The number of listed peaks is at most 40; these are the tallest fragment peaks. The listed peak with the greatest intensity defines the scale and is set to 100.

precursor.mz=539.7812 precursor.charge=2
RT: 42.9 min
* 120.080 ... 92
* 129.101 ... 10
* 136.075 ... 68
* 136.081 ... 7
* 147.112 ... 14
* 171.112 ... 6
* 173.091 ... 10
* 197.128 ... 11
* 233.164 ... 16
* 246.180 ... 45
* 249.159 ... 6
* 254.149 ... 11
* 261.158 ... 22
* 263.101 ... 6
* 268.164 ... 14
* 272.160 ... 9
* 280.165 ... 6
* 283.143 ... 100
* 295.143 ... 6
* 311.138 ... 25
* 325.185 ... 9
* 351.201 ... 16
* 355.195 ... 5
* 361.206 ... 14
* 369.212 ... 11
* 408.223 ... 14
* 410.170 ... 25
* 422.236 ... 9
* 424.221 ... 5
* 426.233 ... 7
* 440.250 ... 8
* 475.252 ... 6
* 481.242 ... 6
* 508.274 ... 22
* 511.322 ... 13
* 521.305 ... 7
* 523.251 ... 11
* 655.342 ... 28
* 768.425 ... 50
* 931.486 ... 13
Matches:
- FYLFFDVK (prob. 99%)
Modifications: none
Formula: C57H75N9O12
Calculated mass: 1077.5535 Da
Precursor mass error: -5.3 ppm
Cleavages seen: 7 of 7
Organism: Flavobacterium johnsoniae
Residues the ladder does not order: none
Explained peaks: 283.143 = a2 | 120.080 = imm F | 136.075 = imm Y | 768.425 = y6 | 246.180 = y2 | 655.342 = y5 | 410.170 = int. FFD | 311.138 = b2 | 261.158 = int. LF | 508.274 = y4 | 233.164 = int. LF-28 | 147.112 = y1 | 408.223 = int. LFF | 361.206 = y3 | 931.486 = y7 | 523.251 = int. LFFD | 129.101 = y1-18 | 295.143 = int. FF | 263.101 = int. FD | 424.221 = b3

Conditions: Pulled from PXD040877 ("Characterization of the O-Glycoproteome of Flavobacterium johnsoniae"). Sample origin: Flavobacterium johnsoniae UW101. The sample: strain: UW101; material: soluble fraction; extract: SDS-PAGE gel bands, trypsin digest. Enzyme: trypsin. What were the spectra measured on? Orbitrap Fusion Lumos.